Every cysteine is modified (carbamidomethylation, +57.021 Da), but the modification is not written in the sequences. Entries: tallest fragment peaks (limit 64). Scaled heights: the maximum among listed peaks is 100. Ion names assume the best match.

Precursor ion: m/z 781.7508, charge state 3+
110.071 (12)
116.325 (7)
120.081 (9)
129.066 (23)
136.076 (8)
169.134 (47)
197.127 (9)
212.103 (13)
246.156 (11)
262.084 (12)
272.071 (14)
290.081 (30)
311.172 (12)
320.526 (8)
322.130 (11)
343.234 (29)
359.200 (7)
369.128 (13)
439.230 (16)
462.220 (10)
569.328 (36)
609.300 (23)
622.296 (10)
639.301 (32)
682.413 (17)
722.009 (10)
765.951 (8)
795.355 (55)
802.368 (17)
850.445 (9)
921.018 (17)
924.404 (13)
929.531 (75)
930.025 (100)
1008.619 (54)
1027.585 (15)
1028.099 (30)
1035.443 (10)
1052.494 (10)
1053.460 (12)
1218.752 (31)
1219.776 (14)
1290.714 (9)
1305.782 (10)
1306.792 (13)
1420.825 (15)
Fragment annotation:
262.084  a2
272.071  b2-18
290.081  b2
311.172  internal VPN
343.234  y3
369.128  b3-18
439.230  internal PNVQ
569.328  y5
682.413  y6
921.018  y17-17^2
929.531  y17^2
930.025  y17^2 iso1
1008.619  y9
1027.585  y19^2
1218.752  y11
1305.782  y12
1306.792  y12 iso1
Rank 1: ECPVPNVQNSPIPTKLPEPVK 0.90
PTMs: only the fixed ones | Monoisotopic mass: 2342.2304 Da | Mass error: +0.1 ppm | Matched intensity: 52% | Bonds covered: 8 of 20 | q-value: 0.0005 | Residues the ladder does not order: E1-C2, P3-V4, P5-N9, P11-I12, P13-K15, P17-E18, P19-K21

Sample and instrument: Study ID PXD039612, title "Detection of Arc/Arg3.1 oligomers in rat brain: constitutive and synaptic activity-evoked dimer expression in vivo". Derived from Rattus norvegicus. The peptides result from digestion with trypsin. Which instrument and fragmentation? Orbitrap Exploris 480 and HCD.